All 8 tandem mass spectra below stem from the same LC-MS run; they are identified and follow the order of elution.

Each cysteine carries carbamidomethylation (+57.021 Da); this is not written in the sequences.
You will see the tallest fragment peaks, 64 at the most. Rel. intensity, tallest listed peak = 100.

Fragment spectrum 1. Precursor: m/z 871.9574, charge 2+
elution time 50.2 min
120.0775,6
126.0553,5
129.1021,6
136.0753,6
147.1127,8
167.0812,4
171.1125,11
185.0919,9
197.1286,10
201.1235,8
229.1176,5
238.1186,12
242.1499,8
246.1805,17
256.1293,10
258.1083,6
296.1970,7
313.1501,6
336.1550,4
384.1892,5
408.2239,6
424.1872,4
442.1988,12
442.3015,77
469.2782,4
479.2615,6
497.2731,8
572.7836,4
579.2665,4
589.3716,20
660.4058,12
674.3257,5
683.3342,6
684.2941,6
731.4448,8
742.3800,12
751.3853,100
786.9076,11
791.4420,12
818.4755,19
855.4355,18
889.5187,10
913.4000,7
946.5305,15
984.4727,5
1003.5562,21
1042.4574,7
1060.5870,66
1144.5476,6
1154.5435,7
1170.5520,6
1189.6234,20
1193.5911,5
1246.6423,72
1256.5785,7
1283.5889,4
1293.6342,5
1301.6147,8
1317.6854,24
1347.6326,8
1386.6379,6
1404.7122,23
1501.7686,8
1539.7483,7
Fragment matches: 147.1127: y1 +K | 246.1805: y2 +V | 442.3015: y4 +PV | 589.3716: y5 +F | 660.4058: y6 +A | 731.4448: y7 +A | 818.4755: y8 +S | 889.5187: y9 +A | 946.5305: y10 +G | 1003.5562: y11 +G | 1060.5870: y12 +G | 1189.6234: y13 +E | 1246.6423: y14 +G | 1317.6854: y15 +A | 1404.7122: y16 +S | 1501.7686: y17 +P | 751.3853: y17²⁺ | 786.9076: y18²⁺ +A | 171.1125: b2 +LG | 242.1499: b3 +A | 497.2731: b6 +PSA | 683.3342: b8 +GE | 1154.5435: b15 | 1301.6147: b16 +F | 129.1021: y1-H2O | 742.3800: y17-H2O²⁺ | 408.2239: b5-H2O | 479.2615: b6-H2O | 1283.5889: b16-H2O | 469.2782: a6 | 167.0812: internal PS-H2O | 185.0919: internal PS | 197.1286: internal PV | 238.1186: internal APS-H2O | 256.1293: internal APS | 258.1083: internal AGE | 296.1970: internal PVV | 313.1501: internal GAPS
Proposed peptide: LGAPSAGEGGGASAAFPVVK
How sure: confident, 99%
Alternatives: none found
Molecular formula: C77H123N21O25 | Explained intensity: 80% | Order not shown by the fragments: L1-G2, P17-V18

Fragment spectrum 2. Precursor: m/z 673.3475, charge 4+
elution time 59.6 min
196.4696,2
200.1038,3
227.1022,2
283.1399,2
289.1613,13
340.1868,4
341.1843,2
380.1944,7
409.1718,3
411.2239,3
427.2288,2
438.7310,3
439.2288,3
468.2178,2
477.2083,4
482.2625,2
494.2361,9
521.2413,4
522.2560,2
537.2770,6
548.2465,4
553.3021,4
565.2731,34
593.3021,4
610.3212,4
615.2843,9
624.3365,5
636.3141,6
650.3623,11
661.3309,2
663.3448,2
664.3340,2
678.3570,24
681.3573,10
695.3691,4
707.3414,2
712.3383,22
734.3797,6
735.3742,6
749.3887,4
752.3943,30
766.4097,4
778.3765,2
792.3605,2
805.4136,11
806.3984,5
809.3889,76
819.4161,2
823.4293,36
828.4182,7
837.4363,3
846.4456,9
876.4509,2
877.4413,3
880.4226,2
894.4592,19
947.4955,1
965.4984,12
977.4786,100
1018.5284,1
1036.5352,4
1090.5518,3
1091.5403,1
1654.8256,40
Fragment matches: 289.1613: y2 +NR | 615.2843: y5 +PND | 712.3383: y6 +P | 809.3889: y7 +P | 880.4226: y8 +A | 977.4786: y9 +P | 1090.5518: y10 +L | 1654.8256: y16 | 200.1038: b2 +QA | 610.3212: b6 | 681.3573: b7 +A | 752.3943: b8 +A | 823.4293: b9 +A | 894.4592: b10 +A | 965.4984: b11 +A | 1036.5352: b12 +A | 792.3605: y7-NH3 | 537.2770: y10-NH3²⁺ | 819.4161: y16-NH3²⁺ | 409.1718: b4-NH3 | 522.2560: b5-NH3 | 593.3021: b6-NH3 | 663.3448: b7-H2O | 664.3340: b7-NH3 | 734.3797: b8-H2O | 735.3742: b8-NH3 | 805.4136: b9-H2O | 806.3984: b9-NH3 | 876.4509: b10-H2O | 877.4413: b10-NH3 | 947.4955: b11-H2O | 1018.5284: b12-H2O | 227.1022: internal PE | 283.1399: internal PGQ | 340.1868: internal PEI | 380.1944: internal PPGQ | 411.2239: internal APEI | 427.2288: internal QNAL | 468.2178: internal PGQNA | 482.2625: internal PEIAA | 494.2361: internal PPGQN | 565.2731: internal PPGQNA
Proposed peptide: QAPEIAAAAAAAPPGQNALPAPPPNDNR
How sure: confident, 99%
Alternatives: none found
Molecular formula: C116H184N36O38 | Explained intensity: 82% | Order not shown by the fragments: Q1-A2, P3-A6, P13-A18, P24-D26, N27-R28

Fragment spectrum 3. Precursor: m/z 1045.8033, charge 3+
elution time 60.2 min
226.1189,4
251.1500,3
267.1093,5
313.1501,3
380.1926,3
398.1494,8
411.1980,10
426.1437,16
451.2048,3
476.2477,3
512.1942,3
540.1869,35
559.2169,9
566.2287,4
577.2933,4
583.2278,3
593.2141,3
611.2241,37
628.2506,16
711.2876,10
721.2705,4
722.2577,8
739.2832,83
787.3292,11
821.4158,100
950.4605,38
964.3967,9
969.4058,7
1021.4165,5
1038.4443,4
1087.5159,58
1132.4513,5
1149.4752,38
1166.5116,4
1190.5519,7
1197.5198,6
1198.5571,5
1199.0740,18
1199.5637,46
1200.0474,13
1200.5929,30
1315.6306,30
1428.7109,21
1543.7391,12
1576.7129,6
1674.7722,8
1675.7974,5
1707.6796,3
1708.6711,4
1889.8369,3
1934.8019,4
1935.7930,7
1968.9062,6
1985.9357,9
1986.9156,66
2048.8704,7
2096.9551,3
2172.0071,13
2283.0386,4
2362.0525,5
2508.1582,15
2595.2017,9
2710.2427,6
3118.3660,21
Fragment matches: 476.2477: y4 | 577.2933: y5 +T | 821.4158: y7 +PF | 950.4605: y8 +E | 1087.5159: y9 +H | 1200.5929: y10 +I | 1315.6306: y11 +D | 1428.7109: y12 +I | 1543.7391: y13 +D | 1674.7722: y14 +M | 1986.9156: y17 +PSQ | 2172.0071: y19 +GQ | 1199.0740: y21²⁺ +PQ | 2710.2427: y24 +NAQ | 426.1437: b3 +(+42.01)-MDH | 540.1869: b4 +N | 611.2241: b5 +A | 739.2832: b6 +Q | 964.3967: b8 +PQ | 1021.4165: b9 +G | 1149.4752: b10 +Q | 1707.6796: b15 | 1935.7930: b17 +ID | 2048.8704: b18 +I | 1968.9062: y17-H2O | 2096.9551: y18-H2O | 2283.0386: y20-NH3 | 1190.5519: y21-NH3²⁺ | 2508.1582: y22-NH3 | 593.2141: b5-H2O | 721.2705: b6-H2O | 722.2577: b6-NH3 | 1132.4513: b10-NH3 | 566.2287: b10-H2O²⁺ | 1197.5198: b21-H2O²⁺ | 398.1494: a3 | 512.1942: a4 | 583.2278: a5 | 711.2876: a6 | 226.1189: internal QP | 251.1500: internal IH | 267.1093: internal HE | 313.1501: internal QPS | 380.1926: internal IHE | 411.1980: internal NAQP | 451.2048: internal HNAQ | 559.2169: internal PSQMD | 1708.6711: b15 isotope
Proposed peptide: (+42.01)-MDHNAQPQGQPSQMDIDIHEPFTTAER
How sure: confident, 99%
Alternatives: none found
Molecular formula: C131H199N39O47S2 | Explained intensity: 82% | Order not shown by the fragments: M1-H3, P7-Q8, P11-Q13, P21-F22, T24-R27

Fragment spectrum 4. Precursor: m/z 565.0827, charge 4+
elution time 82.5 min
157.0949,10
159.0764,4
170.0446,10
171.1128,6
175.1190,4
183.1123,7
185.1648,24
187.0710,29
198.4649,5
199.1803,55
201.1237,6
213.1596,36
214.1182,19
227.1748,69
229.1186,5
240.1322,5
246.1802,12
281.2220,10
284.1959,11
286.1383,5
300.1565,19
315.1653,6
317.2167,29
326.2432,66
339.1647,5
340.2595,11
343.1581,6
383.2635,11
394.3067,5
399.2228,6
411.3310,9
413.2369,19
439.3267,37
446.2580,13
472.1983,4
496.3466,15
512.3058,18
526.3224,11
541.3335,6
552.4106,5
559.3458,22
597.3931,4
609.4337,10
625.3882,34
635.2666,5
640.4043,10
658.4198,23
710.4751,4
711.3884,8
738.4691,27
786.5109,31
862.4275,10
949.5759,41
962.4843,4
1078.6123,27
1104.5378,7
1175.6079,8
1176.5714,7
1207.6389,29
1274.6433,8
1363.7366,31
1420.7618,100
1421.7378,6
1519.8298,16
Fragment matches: 246.1802: y2 +VK | 317.2167: y3 +A | 446.2580: y4 +E | 559.3458: y5 +I | 658.4198: y6 +V | 786.5109: y7 +K | 949.5759: y8 +Y | 1078.6123: y9 +E | 1207.6389: y10 +E | 1363.7366: y12 +GV | 1420.7618: y13 +G | 1519.8298: y14 +V | 227.1748: b2 +IL | 326.2432: b3 +V | 439.3267: b4 +L | 552.4106: b5 +L | 609.4337: b6 +G | 738.4691: b7 +E | 541.3335: y5-H2O | 640.4043: y6-H2O | 199.1803: a2 | 411.3310: a4 | 710.4751: a7 | 157.0949: internal VG | 159.0764: internal GE-CO | 171.1128: internal LG | 185.1648: internal LV-CO | 187.0710: internal GE | 201.1237: internal EV-CO | 213.1596: internal LV | 214.1182: internal VGG | 229.1186: internal EV | 284.1959: internal LLG | 286.1383: internal GEV | 300.1565: internal LGE | 343.1581: internal GEVG | 383.2635: internal VLLG | 399.2228: internal LGEV | 413.2369: internal LLGE
Proposed peptide: ILVLLGEVGGVEEYKVIEAVK
How sure: confident, 99%
Alternatives: none found
Molecular formula: C105H177N23O31 | Explained intensity: 81% | Order not shown by the fragments: G10-V11, V20-K21

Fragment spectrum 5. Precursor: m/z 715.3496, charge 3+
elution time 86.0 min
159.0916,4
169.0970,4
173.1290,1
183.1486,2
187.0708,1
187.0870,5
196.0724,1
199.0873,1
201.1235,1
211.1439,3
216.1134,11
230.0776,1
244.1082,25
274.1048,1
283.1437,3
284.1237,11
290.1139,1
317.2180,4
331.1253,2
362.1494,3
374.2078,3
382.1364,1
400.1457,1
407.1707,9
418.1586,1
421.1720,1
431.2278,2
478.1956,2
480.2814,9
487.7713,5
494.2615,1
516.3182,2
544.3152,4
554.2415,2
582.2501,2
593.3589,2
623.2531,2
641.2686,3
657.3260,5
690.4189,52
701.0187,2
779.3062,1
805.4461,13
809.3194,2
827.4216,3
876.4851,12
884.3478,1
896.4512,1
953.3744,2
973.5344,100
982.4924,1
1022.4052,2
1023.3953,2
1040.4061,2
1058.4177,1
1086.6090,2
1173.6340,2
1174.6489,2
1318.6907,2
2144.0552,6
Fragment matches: 317.2180: y3 +GLK | 480.2814: y4 +Y | 593.3589: y5 +L | 690.4189: y6 +P | 805.4461: y7 +D | 876.4851: y8 +A | 973.5344: y9 +P | 1086.6090: y10 +L | 1173.6340: y11 +S | 244.1082: b2 +GW | 407.1707: b3 +Y | 554.2415: b4 +F | 641.2686: b5 +S | 884.3478: b8 +GEG | 1058.4177: b10 +SS | 623.2531: b5-H2O | 809.3194: b7-H2O | 953.3744: b9-H2O | 1040.4061: b10-H2O | 216.1134: a2 | 169.0970: internal PA | 173.1290: internal SL-CO | 183.1486: internal LP-CO | 187.0708: internal GE | 201.1235: internal SL | 211.1439: internal LP | 274.1048: internal SGE | 284.1237: internal PAD | 331.1253: internal SGEG | 374.2078: internal PLY | 421.1720: internal FSGE | 431.2278: internal PLYG | 494.2615: internal PADPL | 544.3152: internal PLYGL | 657.3260: internal PADPLY | 159.0916: imm(W)
Proposed peptide: GWYFSGEGSSLPADPLYGLK
How sure: confident, 99%
Alternatives: none found
Molecular formula: C101H142N22O30 | Explained intensity: 85% | Order not shown by the fragments: G1-W2, G6-G8, G18-K20

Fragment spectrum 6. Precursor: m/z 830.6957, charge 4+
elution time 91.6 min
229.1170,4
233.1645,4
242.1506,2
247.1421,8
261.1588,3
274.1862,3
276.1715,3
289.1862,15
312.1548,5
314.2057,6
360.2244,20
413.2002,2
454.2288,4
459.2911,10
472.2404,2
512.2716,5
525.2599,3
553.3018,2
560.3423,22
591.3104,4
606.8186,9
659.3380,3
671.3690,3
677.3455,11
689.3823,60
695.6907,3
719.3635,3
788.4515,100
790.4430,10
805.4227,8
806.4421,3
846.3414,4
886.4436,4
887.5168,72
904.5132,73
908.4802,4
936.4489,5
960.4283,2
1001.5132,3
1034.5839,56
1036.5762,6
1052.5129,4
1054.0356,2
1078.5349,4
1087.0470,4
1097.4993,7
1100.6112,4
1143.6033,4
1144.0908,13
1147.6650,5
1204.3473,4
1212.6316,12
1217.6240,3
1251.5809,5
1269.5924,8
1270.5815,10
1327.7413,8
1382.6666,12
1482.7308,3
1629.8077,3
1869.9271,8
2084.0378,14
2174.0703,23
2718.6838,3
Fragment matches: 289.1862: y3 +AAK | 360.2244: y4 +A | 459.2911: y5 +V | 560.3423: y6 +T | 689.3823: y7 +E | 788.4515: y8 +V | 887.5168: y9 +V | 1034.5839: y10 +F | 1147.6650: y11 +L | 314.2057: b3 +TLV | 677.3455: b6 +SEF | 904.5132: b8 +KV | 1327.7413: b12 | 1087.0470: b20²⁺ | 1143.6033: b21²⁺ +L | 671.3690: y7-H2O | 512.2716: b5-H2O | 659.3380: b6-H2O | 2084.0378: b19-H2O | 1078.5349: b20-NH3²⁺ | 229.1170: internal VE | 233.1645: internal LF-CO | 242.1506: internal VAA | 247.1421: internal FV | 261.1588: internal LF | 276.1715: internal FK
Proposed peptide: TLVSEFKVPVNLKDEDGETALFVVETVAAAK
How sure: probable, 90%
Alternatives: none found
Molecular formula: C150H243N35O49 | Explained intensity: 71% | Order not shown by the fragments: T1-V3, S4-F6, K7-V8, P9-L12, K13-A20, A29-K31

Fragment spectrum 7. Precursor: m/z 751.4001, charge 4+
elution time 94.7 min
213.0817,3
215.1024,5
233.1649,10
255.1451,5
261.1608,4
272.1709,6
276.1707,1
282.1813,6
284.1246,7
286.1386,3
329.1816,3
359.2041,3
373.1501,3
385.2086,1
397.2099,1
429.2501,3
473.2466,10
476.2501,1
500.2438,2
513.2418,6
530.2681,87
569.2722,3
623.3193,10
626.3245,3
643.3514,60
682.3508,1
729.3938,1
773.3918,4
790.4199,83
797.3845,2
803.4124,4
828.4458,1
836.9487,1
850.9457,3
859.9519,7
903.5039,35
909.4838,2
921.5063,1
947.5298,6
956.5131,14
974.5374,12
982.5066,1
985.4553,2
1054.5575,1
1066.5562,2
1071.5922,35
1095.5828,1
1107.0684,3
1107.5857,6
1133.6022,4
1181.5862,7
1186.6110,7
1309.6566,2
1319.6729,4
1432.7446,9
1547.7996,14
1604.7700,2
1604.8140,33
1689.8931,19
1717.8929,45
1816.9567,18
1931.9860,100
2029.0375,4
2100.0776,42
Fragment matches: 272.1709: y2 +PR | 359.2041: y3 +S | 473.2466: y4 +N | 530.2681: y5 +G | 643.3514: y6 +I | 790.4199: y7 +F | 903.5039: y8 +L | 974.5374: y9 +A | 1071.5922: y10 +P | 1186.6110: y11 +D | 329.1816: b3 +KAE | 476.2501: b4 +F | 623.3193: b5 +F | 947.5298: b8 +KPV | 1133.6022: b9 +W | 1319.6729: b11 +GE | 1432.7446: b12 +I | 1547.7996: b13 +D | 1604.8140: b14 +G | 1717.8929: b15 +L | 1816.9567: b16 +V | 1931.9860: b17 +D | 2029.0375: b18 +P | 2100.0776: b19 +A | 255.1451: y2-NH3 | 513.2418: y5-NH3 | 626.3245: y6-NH3 | 773.3918: y7-NH3 | 1054.5575: y10-NH3 | 850.9457: b15-NH3²⁺ | 1689.8931: a15 | 215.1024: internal VD | 233.1649: internal LF-CO | 261.1608: internal LF | 276.1707: internal FK | 282.1813: internal PAL | 284.1246: internal DPA | 286.1386: internal IDG | 373.1501: internal WGE | 385.2086: internal DGLV | 397.2099: internal DPAL | 429.2501: internal PALF | 569.2722: internal PVWGE | 682.3508: internal PVWGEI
Proposed peptide: KAEFFKPVWGEIDGLVDPALFIGNSPR
How sure: confident, 99%
Alternatives: none found
Molecular formula: C142H212N34O38 | Explained intensity: 92% | Order not shown by the fragments: K1-E3, K6-V8, G10-E11, P26-R27

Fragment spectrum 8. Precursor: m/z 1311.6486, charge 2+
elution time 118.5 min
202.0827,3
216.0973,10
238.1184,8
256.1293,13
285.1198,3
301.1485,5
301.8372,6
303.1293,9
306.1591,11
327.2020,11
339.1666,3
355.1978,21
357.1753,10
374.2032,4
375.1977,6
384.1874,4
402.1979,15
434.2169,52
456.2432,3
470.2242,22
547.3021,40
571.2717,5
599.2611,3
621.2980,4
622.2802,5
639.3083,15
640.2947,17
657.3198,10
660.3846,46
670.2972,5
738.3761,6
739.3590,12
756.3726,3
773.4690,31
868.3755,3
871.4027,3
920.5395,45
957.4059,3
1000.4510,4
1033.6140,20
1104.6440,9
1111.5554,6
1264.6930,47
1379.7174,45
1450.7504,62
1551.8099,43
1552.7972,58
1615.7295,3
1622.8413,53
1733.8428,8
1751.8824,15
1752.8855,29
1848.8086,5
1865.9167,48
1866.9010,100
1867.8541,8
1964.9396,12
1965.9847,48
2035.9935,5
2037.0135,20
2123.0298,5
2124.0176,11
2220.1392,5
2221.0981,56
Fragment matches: 306.1591: y2 +MR | 434.2169: y4 +GA | 547.3021: y5 +L | 660.3846: y6 +L | 773.4690: y7 +L | 920.5395: y8 +F | 1033.6140: y9 +L | 1264.6930: y11 +CA | 1379.7174: y12 +D | 1450.7504: y13 +A | 1551.8099: y14 +T | 1622.8413: y15 +A | 1751.8824: y16 +E | 1866.9010: y17 +D | 1965.9847: y18 +V | 2037.0135: y19 +A | 2221.0981: y21 +PS | 301.1485: b3 +VSN | 402.1979: b4 +T | 657.3198: b7 +PSA | 1000.4510: b10 +VDE | 384.1874: b4-H2O | 639.3083: b7-H2O | 640.2947: b7-NH3 | 738.3761: b8-H2O | 739.3590: b8-NH3 | 374.2032: a4 | 202.0827: internal SN | 216.0973: internal NT | 238.1184: internal PSA-H2O | 256.1293: internal PSA | 285.1198: internal SNT-H2O | 303.1293: internal SNT | 355.1978: internal PSAV | 357.1753: internal TPSA | 470.2242: internal PSAVD | 1752.8855: y16 isotope
Proposed peptide: VSNTPSAVDEATADCALFLLLGAMR
How sure: confident, 99%
Alternatives: none found
Molecular formula: C112H184N30O38S2 | Explained intensity: 80% | Order not shown by the fragments: V1-N3, P5-S6, C15-A16, G22-A23, M24-R25

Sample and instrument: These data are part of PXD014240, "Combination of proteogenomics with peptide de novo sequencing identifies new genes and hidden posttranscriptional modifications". The sample analysed here came from Sordaria macrospora. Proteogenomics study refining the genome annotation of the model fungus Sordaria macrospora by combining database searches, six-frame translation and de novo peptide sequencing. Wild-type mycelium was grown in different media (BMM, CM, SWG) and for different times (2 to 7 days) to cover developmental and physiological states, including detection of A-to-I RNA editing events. Sample details: strain: R19027 (wild type); genotype: wild type; genome: PRJNA391581; material: mycelium; time: 7 days; medium: BMM liquid medium; method: trypsin digestion, pH 8. Proteins were cut into peptides with trypsin.